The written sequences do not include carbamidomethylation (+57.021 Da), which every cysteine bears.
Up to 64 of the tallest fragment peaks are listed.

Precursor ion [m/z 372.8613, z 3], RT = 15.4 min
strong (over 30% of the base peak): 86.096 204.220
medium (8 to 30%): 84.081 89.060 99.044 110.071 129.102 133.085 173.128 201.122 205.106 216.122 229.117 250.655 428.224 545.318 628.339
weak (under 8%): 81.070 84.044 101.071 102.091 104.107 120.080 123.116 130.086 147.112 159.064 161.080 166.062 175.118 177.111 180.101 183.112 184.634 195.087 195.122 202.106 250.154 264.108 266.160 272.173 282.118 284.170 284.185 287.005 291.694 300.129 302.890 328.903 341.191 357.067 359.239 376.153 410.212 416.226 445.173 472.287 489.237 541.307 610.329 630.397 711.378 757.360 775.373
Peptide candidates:
#1 IDLM(ox)SISGHK | 0.99
Modified residues: oxidation on M4 | Chemical formula: C47H81N13O16S | Precursor error: -2.2 ppm | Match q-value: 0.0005 | Source protein: Cysteine desulfurase (Nfs1, Q9Z1J3) | Residues: 251-260 | Organism: Mus musculus | Residues whose order the peaks leave open: I1-D2
Explained peaks: 84.081 is immonium K-NH3 | 86.096 is immonium L/I | 110.071 is immonium H | 129.102 is y1-H2O | 130.086 is y1-NH3 | 147.112 is y1 | 195.087 is internal GH | 201.122 is a2 | 229.117 is b2 | 264.108 is internal SGH-H2O | 266.160 is y2-H2O | 282.118 is internal SGH | 284.170 is y2 | 341.191 is y3 | 376.153 is internal DLM(ox) | 410.212 is y4-H2O | 428.224 is y4 | 489.237 is b4 | 541.307 is y5 | 610.329 is y6-H2O | 628.339 is y6 | 711.378 is y7-CH4SO | 757.360 is y7-H2O | 775.373 is y7

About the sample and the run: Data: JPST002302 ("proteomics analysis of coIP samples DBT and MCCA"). Organism of origin: Mus musculus. Recorded for this sample: genotype: wild type; treatment: anti-DBT antibody pull-down. Proteolysis was carried out with trypsin. Note that the data were acquired on Q Exactive with HCD fragmentation.